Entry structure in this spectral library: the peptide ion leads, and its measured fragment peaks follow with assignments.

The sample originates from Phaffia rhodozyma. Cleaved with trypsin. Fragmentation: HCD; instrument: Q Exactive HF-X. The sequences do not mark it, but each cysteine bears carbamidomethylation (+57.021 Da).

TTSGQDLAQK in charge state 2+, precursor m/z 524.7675
110.072(3); 112.076(3); 129.102(26) "y1-H2O"; 130.086(24) "y1-NH3"; 131.073(2); 131.079(2); 136.075(2); 147.113(38) "y1"; 157.097(7); 159.076(2);
171.076(1); 173.128(4); 175.108(18) "a2"; 175.118(1); 185.092(6) "b2-H2O"; 189.087(2); 197.165(1); 200.103(2); 201.123(2); 203.102(11) "b2";
226.118(1); 228.098(1); 237.123(47); 242.186(13); 243.170(1); 244.166(2); 257.141(1); 257.160(2) "y2-H2O"; 258.145(4) "y2-NH3"; 260.197(94);
265.118(100); 272.123(3) "b3-H2O"; 275.171(4) "y2"; 285.134(1); 333.180(1); 346.208(7) "y3"; 359.028(7); 360.192(2); 378.202(14); 388.145(2) "SGQD internal";
414.714(2) "y8-H2O++"; 423.260(11); 429.089(2); 456.235(2); 459.293(4) "y4"; 480.281(5); 493.749(3); 501.231(1); 506.298(4); 572.266(1);
574.319(5) "y5"; 685.352(1) "y6-NH3"; 702.376(2) "y6"; 710.382(2); 742.375(1) "y7-NH3"; 759.399(9) "y7"; 774.381(2); 828.419(1) "y8-H2O"; 829.411(1) "y8-NH3"; 846.431(25) "y8";
849.429(2); 877.402(2); 934.421(6); 947.478(1) "y9"
Estimated confidence: 0.99

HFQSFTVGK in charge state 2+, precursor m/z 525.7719
110.072(100) "imm H"; 120.081(90) "imm F"; 129.102(44) "y1-H2O"; 130.086(18) "y1-NH3"; 133.043(7); 136.076(9); 138.066(9); 143.118(8); 147.113(25) "y1"; 159.113(9);
162.092(6); 173.128(18) "TV-CO internal"; 175.119(11); 186.124(18) "y2-H2O"; 187.108(8) "y2-NH3"; 201.123(5) "TV internal"; 203.102(8); 204.134(56) "y2"; 207.113(20) "SF-CO internal"; 212.118(5);
217.097(6) "SF-H2O internal"; 218.059(5); 223.155(8); 226.118(7); 226.154(6); 235.108(10) "SF internal"; 244.129(5); 244.165(21); 251.150(9); 257.140(38) "a2";
261.156(9); 266.124(6); 276.134(5) "FQ internal"; 285.134(46) "b2"; 296.106(5); 303.202(14) "y3"; 304.129(5); 319.172(14); 360.028(7); 361.025(6);
365.669(5) "b6-H2O++"; 374.676(6) "b6++"; 395.182(16) "b3-H2O"; 404.250(9) "y4"; 413.192(6) "b3"; 466.241(24); 500.224(6) "b4"; 577.768(5); 618.309(5); 629.282(6) "b5-H2O";
638.351(10) "y6"; 647.294(7) "b5"; 687.817(5); 708.378(9); 730.330(23) "b6-H2O"; 748.335(13) "b6"; 749.393(9); 766.410(16) "y7"; 808.375(6); 809.425(14);
829.397(5) "b7-H2O"; 881.448(5); 913.478(24) "y8"; 937.487(8)
Estimated confidence: 0.99

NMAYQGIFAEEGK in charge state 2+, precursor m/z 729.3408
110.072(6); 120.081(8) "imm F"; 129.102(15) "y1-H2O"; 136.076(100) "imm Y"; 147.113(9) "y1"; 153.066(6); 157.061(8); 170.092(37); 173.128(10); 175.119(20);
199.180(55); 203.066(14); 204.134(10) "y2"; 216.731(8); 218.096(36) "a2"; 227.175(24); 229.064(7) "b2-NH3"; 246.091(77) "b2"; 249.123(13); 251.102(8);
253.129(7); 258.090(6); 278.114(27); 292.129(6); 300.100(9) "b3-NH3"; 310.176(9); 315.166(9) "y3-H2O"; 317.127(60) "b3"; 333.176(10) "y3"; 363.209(6);
366.128(11); 411.223(6); 442.265(11); 444.208(7) "y4-H2O"; 462.218(13) "y4"; 480.169(14); 533.256(16) "y5"; 547.844(15); 612.364(26); 631.520(30);
649.533(19); 680.324(22) "y6"; 718.376(13); 733.433(42); 779.942(7); 780.432(7); 788.456(13); 788.951(26); 797.462(55); 802.451(6);
850.429(34) "y8"; 854.003(42); 855.453(6); 898.470(8); 898.982(10); 902.515(12); 911.025(41); 961.464(15) "y9-NH3"; 968.976(7); 978.491(11) "y9";
980.005(25); 992.557(11); 1141.551(22) "y10"; 1212.586(23) "y11"
Estimated confidence: 0.99

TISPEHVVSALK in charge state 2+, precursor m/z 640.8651
110.072(7) "imm H"; 120.081(7); 129.102(23) "y1-H2O"; 130.086(10) "y1-NH3"; 130.841(3); 136.076(10); 143.118(3); 147.113(19) "y1"; 157.097(6) "SP-CO internal"; 171.076(5);
173.128(3) "IS-CO internal"; 175.118(5); 177.102(5); 184.073(3); 185.092(5) "SP internal"; 187.144(100) "a2"; 201.123(3) "IS internal"; 215.139(43) "b2"; 227.102(4) "PE internal"; 244.165(3);
251.102(3); 260.197(7) "y2"; 272.124(5); 284.160(4) "b3-H2O"; 296.123(3) "SPE-H2O internal"; 302.170(9) "b3"; 314.134(3) "SPE internal"; 331.234(3) "y3"; 364.161(3) "PEH internal"; 377.235(10) "y7++";
414.165(5); 418.265(7) "y4"; 441.756(3) "y8++"; 463.230(3) "PEHV internal"; 490.282(37) "y9++"; 517.334(11) "y5"; 521.269(5); 524.794(7) "y10-H2O++"; 533.798(70) "y10++"; 538.272(3);
550.261(6); 553.319(3); 562.294(3) "PEHVV internal"; 616.404(13) "y6"; 631.856(4) "prec-H2O++"; 649.332(7) "PEHVVS internal"; 702.354(3); 720.364(5); 753.462(14) "y7"; 789.384(6);
804.421(4); 807.399(6); 833.450(5); 882.500(7) "y8"; 902.377(3); 904.596(3); 920.481(6); 979.557(29) "y9"; 1003.513(3) "b10-H2O"; 1021.525(5) "b10";
1048.574(3) "y10-H2O"; 1066.589(34) "y10"; 1178.359(3); 1178.932(3)
Estimated confidence: 0.99